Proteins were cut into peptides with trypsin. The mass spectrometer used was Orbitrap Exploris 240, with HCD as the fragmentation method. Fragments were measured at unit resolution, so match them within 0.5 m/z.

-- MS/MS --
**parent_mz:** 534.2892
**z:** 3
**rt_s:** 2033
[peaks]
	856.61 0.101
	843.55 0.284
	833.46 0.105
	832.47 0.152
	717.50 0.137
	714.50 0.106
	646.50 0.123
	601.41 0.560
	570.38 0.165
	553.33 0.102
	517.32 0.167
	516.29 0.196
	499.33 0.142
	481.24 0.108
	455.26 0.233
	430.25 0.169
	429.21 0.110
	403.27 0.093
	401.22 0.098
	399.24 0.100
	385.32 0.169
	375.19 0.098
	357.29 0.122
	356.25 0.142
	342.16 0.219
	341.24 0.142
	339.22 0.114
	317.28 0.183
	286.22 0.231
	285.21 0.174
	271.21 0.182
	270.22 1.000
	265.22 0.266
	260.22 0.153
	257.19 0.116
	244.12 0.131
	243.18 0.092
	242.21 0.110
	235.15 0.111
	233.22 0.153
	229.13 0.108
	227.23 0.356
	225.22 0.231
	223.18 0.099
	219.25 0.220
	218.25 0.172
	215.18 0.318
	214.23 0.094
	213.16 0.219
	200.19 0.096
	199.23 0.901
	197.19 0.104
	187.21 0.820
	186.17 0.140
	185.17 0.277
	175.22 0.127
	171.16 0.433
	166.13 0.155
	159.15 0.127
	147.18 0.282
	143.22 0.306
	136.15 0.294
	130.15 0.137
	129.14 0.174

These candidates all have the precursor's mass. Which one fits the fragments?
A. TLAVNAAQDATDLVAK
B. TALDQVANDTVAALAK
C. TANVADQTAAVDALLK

Answer: A, TLAVNAAQDATDLVAK.

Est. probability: 99%
Peak assignments: 187.21 [a2]; 215.18 [b2]; 147.18 [y1]; 286.22 [b3]; 516.29 [y10²⁺]; 317.28 [y3]; 129.14 [y1-H2O]; 218.25 [y2]; 430.25 [y4]; 385.32 [b4]; 570.38 [b6]; 832.47 [y8]; 499.33 [b5]; 717.50 [y7]; 646.50 [y6]; 833.46 [y8 isotope]; 197.19 [b2-H2O]; 553.33 [b6-NH3]